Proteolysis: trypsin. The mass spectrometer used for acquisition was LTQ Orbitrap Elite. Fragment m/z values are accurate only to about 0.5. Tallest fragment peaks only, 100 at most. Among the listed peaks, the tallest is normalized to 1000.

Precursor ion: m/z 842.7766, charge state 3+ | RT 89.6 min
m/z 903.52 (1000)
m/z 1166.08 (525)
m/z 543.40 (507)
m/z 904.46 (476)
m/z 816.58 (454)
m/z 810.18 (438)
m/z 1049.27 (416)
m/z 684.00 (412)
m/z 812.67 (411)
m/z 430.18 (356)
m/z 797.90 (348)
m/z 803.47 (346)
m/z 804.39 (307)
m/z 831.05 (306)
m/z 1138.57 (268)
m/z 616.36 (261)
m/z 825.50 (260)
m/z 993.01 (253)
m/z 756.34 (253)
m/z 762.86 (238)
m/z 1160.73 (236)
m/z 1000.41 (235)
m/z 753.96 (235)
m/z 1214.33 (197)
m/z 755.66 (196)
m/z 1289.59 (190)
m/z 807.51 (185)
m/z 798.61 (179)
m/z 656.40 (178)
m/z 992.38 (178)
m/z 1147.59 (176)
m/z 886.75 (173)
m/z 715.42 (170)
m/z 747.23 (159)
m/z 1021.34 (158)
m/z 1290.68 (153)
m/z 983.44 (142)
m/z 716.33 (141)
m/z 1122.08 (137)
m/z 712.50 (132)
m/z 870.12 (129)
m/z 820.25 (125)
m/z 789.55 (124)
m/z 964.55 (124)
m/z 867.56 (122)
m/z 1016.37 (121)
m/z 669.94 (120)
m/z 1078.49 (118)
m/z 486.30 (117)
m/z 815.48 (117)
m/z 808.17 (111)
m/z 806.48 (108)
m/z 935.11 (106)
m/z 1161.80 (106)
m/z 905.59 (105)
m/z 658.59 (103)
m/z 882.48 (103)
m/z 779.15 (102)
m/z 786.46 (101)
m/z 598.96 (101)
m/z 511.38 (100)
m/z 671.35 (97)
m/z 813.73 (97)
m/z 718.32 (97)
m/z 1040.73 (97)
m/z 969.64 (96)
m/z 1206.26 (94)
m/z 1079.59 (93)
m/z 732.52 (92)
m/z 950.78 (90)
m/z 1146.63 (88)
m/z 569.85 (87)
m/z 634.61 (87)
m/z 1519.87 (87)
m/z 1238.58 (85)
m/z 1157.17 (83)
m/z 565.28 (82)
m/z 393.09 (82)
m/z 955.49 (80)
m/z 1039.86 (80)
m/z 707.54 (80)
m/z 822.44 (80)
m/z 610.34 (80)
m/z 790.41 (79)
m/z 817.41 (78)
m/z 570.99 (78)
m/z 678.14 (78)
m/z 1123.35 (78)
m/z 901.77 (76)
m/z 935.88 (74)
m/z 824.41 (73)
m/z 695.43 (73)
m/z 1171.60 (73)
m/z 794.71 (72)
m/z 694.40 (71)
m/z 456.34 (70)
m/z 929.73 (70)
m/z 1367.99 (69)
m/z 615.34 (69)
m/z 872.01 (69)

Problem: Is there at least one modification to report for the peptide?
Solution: No.

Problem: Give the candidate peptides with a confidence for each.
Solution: VPSSDLRPGGATVEGSLSTGDLPVSK
How sure: 99%
Runners-up: none

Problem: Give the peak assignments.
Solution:
y4 430.18
b5 486.30
y5 543.40
b12^2 569.85
b13-H2O^2 610.34
y6 658.59
b14^2 684.00
b15^2 712.50
y7 715.42
b17-H2O^2 803.47
b17^2 812.67
y8 816.58
y8 iso1 817.41
a8 824.41
y19^2 886.75
y9 903.52
y9 iso1 904.46
b20^2 935.11
y20^2 964.55
b21^2 992.38
y21^2 1021.34
b22^2 1049.27
y22^2 1078.49
y23^2 1122.08
b12 1138.57
y12 1160.73
y12 iso1 1161.80
y24^2 1166.08
y25^2 1214.33
y13 1289.59
y13 iso1 1290.68